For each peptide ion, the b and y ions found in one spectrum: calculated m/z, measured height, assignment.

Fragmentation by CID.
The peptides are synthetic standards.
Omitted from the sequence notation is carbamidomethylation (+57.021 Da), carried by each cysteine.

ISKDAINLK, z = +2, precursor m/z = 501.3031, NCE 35
147.113 ... 30 "y1+"
201.123 ... 70 "b2+"
244.166 ... 10 "y4++"
260.197 ... 60 "y2+"
329.218 ... 30 "b3+"
374.240 ... 100 "y3+"
401.245 ... 779 "y7++"
428.250 ... 30 "b8++"
444.245 ... 100 "b4+"
444.761 ... 999 "y8++"
487.324 ... 110 "y4+"
515.282 ... 40 "b5+"
558.361 ... 200 "y5+"
628.366 ... 80 "b6+"
673.388 ... 539 "y6+"
742.409 ... 60 "b7+"
801.483 ... 210 "y7+"
855.493 ... 120 "b8+"
888.515 ... 150 "y8+"

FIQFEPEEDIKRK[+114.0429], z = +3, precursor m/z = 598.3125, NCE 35
261.160 ... 70 "b2+"
329.722 ... 20 "y4++"
389.218 ... 50 "b3+"
451.756 ... 10 "y6++"
536.287 ... 20 "b4+"
564.804 ... 160 "y8++"
629.325 ... 50 "y9++"
665.329 ... 10 "b5+"
702.859 ... 470 "y10++"
766.889 ... 10 "y11++"
766.891 ... 999 "b12++"
823.431 ... 20 "y12++"

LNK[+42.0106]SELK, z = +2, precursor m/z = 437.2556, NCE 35
147.113 ... 200 "y1+"
228.134 ... 310 "b2+"
243.140 ... 30 "b4++"
260.197 ... 519 "y2+"
323.692 ... 30 "y5++"
364.203 ... 10 "b6++"
380.714 ... 240 "y6++"
389.239 ... 60 "y3+"
398.240 ... 310 "b3+"
476.271 ... 400 "y4+"
485.272 ... 30 "b4+"
614.314 ... 270 "b5+"
646.377 ... 999 "y5+"
727.398 ... 260 "b6+"
760.420 ... 370 "y6+"

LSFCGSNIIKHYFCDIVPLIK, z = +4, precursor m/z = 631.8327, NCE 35
201.123 ... 143 "b2+"
470.334 ... 285 "y4+"
479.276 ... 71 "y8++"
560.795 ... 214 "b10++"
569.402 ... 214 "y5+"
614.948 ... 285 "b15+++"
673.036 ... 714 "y17+++"
682.486 ... 143 "y6+"
726.380 ... 999 "y18+++"
766.918 ... 143 "y12++"
784.390 ... 71 "b13++"
797.513 ... 143 "y7+"
823.460 ... 143 "y13++"
921.919 ... 214 "b15++"
957.544 ... 143 "y8+"
978.461 ... 285 "b16++"
1009.051 ... 143 "y17++"
1027.995 ... 71 "b17++"

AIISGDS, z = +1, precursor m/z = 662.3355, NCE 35
221.077 ... 30 "y2+"
278.098 ... 10 "y3+"
298.213 ... 150 "b3+"
365.130 ... 460 "y4+"
385.245 ... 240 "b4+"
442.266 ... 160 "b5+"
478.214 ... 629 "y5+"
557.293 ... 999 "b6+"
591.298 ... 20 "y6+"

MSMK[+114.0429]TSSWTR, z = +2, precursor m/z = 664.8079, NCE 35
219.080 ... 20 "b2+"
276.167 ... 100 "y2+"
350.120 ... 20 "b3+"
462.246 ... 160 "y3+"
490.251 ... 210 "y7++"
527.228 ... 40 "b8++"
549.278 ... 230 "y4+"
555.772 ... 819 "y8++"
592.258 ... 310 "b4+"
599.288 ... 370 "y9++"
636.310 ... 549 "y5+"
693.306 ... 130 "b5+"
737.358 ... 999 "y6+"
780.338 ... 70 "b6+"
867.370 ... 60 "b7+"
979.496 ... 270 "y7+"
1053.449 ... 80 "b8+"
1110.536 ... 60 "y8+"
1154.497 ... 60 "b9+"
1197.568 ... 40 "y9+"

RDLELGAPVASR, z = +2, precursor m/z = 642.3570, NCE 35
262.151 ... 30 "y2+"
272.135 ... 380 "b2+"
333.188 ... 50 "y3+"
342.687 ... 20 "b6++"
378.206 ... 20 "b7++"
385.219 ... 70 "b3+"
385.730 ... 20 "y8++"
426.732 ... 70 "b8++"
432.257 ... 10 "y4+"
476.267 ... 20 "b9++"
506.793 ... 10 "y10++"
511.785 ... 20 "b10++"
514.262 ... 619 "b4+"
529.309 ... 300 "y5+"
555.301 ... 20 "b11++"
564.306 ... 10 "y11++"
600.346 ... 110 "y6+"
627.346 ... 330 "b5+"
657.368 ... 410 "y7+"
684.367 ... 150 "b6+"
755.405 ... 889 "b7+"
770.452 ... 999 "y8+"
852.457 ... 20 "b8+"
899.495 ... 280 "y9+"
951.526 ... 460 "b9+"
1012.579 ... 809 "y10+"
1022.563 ... 360 "b10+"
1109.595 ... 539 "b11+"
1127.605 ... 539 "y11+"

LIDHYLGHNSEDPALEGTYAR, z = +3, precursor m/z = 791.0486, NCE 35
409.219 ... 10 "y3+"
475.248 ... 30 "b8++"
479.261 ... 20 "b4+"
489.256 ... 140 "y9++"
510.267 ... 20 "y4+"
532.270 ... 90 "b9++"
567.289 ... 230 "y5+"
575.786 ... 70 "b10++"
640.307 ... 140 "b11++"
696.331 ... 230 "y6+"
697.820 ... 999 "b12++"
711.828 ... 10 "y13++"
746.347 ... 70 "b13++"
755.409 ... 60 "b6+"
780.358 ... 10 "y14++"
781.865 ... 70 "b14++"
809.415 ... 190 "y7+"
812.430 ... 20 "b7+"
838.407 ... 200 "b15++"
865.411 ... 50 "y16++"
880.452 ... 60 "y8+"
902.929 ... 210 "b16++"
931.439 ... 30 "b17++"
946.942 ... 70 "y17++"
949.489 ... 60 "b8+"
977.505 ... 649 "y9+"
981.963 ... 20 "b18++"
1015.472 ... 40 "y18++"
1063.532 ... 30 "b9+"
1072.985 ... 120 "y19++"
1092.532 ... 120 "y10+"
1099.013 ... 20 "b20++"
1221.575 ... 30 "y11+"
1279.607 ... 20 "b11+"
1308.607 ... 40 "y12+"
1394.634 ... 100 "b12+"
1422.650 ... 10 "y13+"

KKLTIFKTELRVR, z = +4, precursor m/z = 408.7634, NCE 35
129.102 ... 60 "b2++"
175.119 ... 30 "y1+"
185.644 ... 50 "b3++"
257.197 ... 10 "b2+"
272.190 ... 999 "y4++"
274.187 ... 20 "y2+"
301.191 ... 10 "y7+++"
336.711 ... 10 "y5++"
350.214 ... 190 "y8+++"
370.281 ... 10 "b3+"
387.235 ... 200 "y6++"
387.908 ... 120 "y9+++"
421.591 ... 40 "y10+++"
430.288 ... 20 "y3+"
451.283 ... 260 "y7++"
453.622 ... 50 "b11+++"
459.286 ... 340 "y11+++"
471.329 ... 20 "b4+"
486.645 ... 10 "b12+++"
501.984 ... 909 "y12+++"
524.817 ... 290 "y8++"
545.337 ... 290 "b9++"
581.359 ... 80 "y9++"
584.413 ... 20 "b5+"
601.879 ... 20 "b10++"
631.883 ... 310 "y10++"
679.930 ... 10 "b11++"
688.425 ... 110 "y11++"
731.481 ... 10 "b6+"

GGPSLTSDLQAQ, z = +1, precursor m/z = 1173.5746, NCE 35
412.219 ... 10 "b5+"
459.256 ... 20 "y4+"
513.267 ... 20 "b6+"
600.299 ... 20 "b7+"
661.315 ... 80 "y6+"
715.326 ... 90 "b8+"
762.363 ... 100 "y7+"
828.410 ... 290 "b9+"
875.447 ... 60 "y8+"
956.468 ... 549 "b10+"
962.479 ... 10 "y9+"
1027.505 ... 999 "b11+"
1059.532 ... 250 "y10+"

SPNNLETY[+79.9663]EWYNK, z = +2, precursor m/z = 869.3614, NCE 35
261.156 ... 60 "y2+"
299.135 ... 50 "b3+"
413.178 ... 120 "b4+"
424.219 ... 260 "y3+"
491.689 ... 90 "y6++"
526.262 ... 300 "b5+"
542.213 ... 20 "y7++"
610.298 ... 440 "y4+"
655.305 ... 330 "b6+"
663.276 ... 60 "y9++"
720.298 ... 110 "y10++"
739.341 ... 400 "y5+"
756.352 ... 979 "b7+"
777.319 ... 280 "y11++"
825.845 ... 779 "y12++"
982.371 ... 519 "y6+"
999.382 ... 30 "b8+"
1083.418 ... 999 "y7+"
1128.425 ... 250 "b9+"
1212.461 ... 290 "y8+"
1314.504 ... 200 "b10+"
1325.545 ... 470 "y9+"
1439.588 ... 390 "y10+"
1477.567 ... 150 "b11+"
1553.631 ... 90 "y11+"
1591.610 ... 190 "b12+"

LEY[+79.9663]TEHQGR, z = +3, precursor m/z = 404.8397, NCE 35
232.140 ... 40 "y2+"
243.134 ... 90 "b2+"
249.133 ... 40 "y4++"
360.199 ... 80 "y3+"
364.178 ... 30 "y6++"
427.160 ... 40 "b6++"
486.164 ... 999 "b3+"
491.189 ... 20 "b7++"
497.258 ... 20 "y4+"
550.214 ... 390 "y8++"

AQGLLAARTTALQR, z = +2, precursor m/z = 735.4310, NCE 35
257.124 ... 208 "b3+"
303.178 ... 42 "y2+"
370.208 ... 104 "b4+"
416.262 ... 375 "y3+"
423.251 ... 42 "y7++"
441.761 ... 62 "b9++"
458.770 ... 125 "y8++"
483.293 ... 83 "b5+"
487.299 ... 146 "y4+"
492.285 ... 21 "b10++"
494.288 ... 125 "y9++"
527.804 ... 21 "b11++"
550.830 ... 146 "y10++"
554.330 ... 83 "b6+"
584.346 ... 83 "b12++"
588.346 ... 187 "y5+"
607.372 ... 104 "y11++"
625.367 ... 62 "b7+"
635.883 ... 208 "y12++"
648.375 ... 42 "b13++"
689.394 ... 562 "y6+"
699.912 ... 208 "y13++"
781.468 ... 229 "b8+"
882.516 ... 166 "b9+"
916.532 ... 42 "y8+"
983.563 ... 166 "b10+"
987.569 ... 62 "y9+"
1054.600 ... 437 "b11+"
1100.653 ... 42 "y10+"
1167.684 ... 500 "b12+"
1295.743 ... 999 "b13+"